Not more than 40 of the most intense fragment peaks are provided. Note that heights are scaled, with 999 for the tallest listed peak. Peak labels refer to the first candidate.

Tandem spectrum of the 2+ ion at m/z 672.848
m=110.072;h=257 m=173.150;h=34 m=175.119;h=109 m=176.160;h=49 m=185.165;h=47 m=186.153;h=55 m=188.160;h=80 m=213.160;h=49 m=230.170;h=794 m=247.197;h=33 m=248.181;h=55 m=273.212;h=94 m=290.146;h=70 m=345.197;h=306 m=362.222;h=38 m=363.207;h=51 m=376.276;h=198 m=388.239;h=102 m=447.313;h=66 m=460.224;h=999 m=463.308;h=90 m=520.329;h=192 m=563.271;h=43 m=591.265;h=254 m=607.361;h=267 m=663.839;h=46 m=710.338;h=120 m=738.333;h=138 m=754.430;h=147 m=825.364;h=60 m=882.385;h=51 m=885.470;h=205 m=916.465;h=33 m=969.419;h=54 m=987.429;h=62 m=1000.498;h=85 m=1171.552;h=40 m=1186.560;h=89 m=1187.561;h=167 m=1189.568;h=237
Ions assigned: 376.276 -> y1, 463.308 -> y2, 520.329 -> y3, 607.361 -> y4, 754.430 -> y5, 885.470 -> y6, 1000.498 -> y7, 345.197 -> b1, 460.224 -> b2, 591.265 -> b3, 738.333 -> b4, 825.364 -> b5, 882.385 -> b6, 969.419 -> b7, 563.271 -> a3, 710.338 -> a4, 663.839 -> prec-H2O^2, 230.170 -> cleaved tag
Assignment: [+229.1629]-DN[+0.9840]MFSGSK[+229.1629]
Posterior probability: 99%
Share of listed intensity explained: 69%; Backbone bonds with an ion: 7 of 7

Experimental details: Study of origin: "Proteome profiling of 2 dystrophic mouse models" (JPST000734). The sample was sourced from Mus musculus. Sample conditions: strain: C57BL/6 background; material: tibialis anterior muscle; health: mixed: healthy and Duchenne muscular dystrophy models; time: 80 weeks of age; multiplexed genotypes: wild type, mdx, mdx52 (3 mice each); fraction: IEF fraction 20. Digestion enzyme: trypsin. Spectra from Q Exactive, fragmentation method HCD.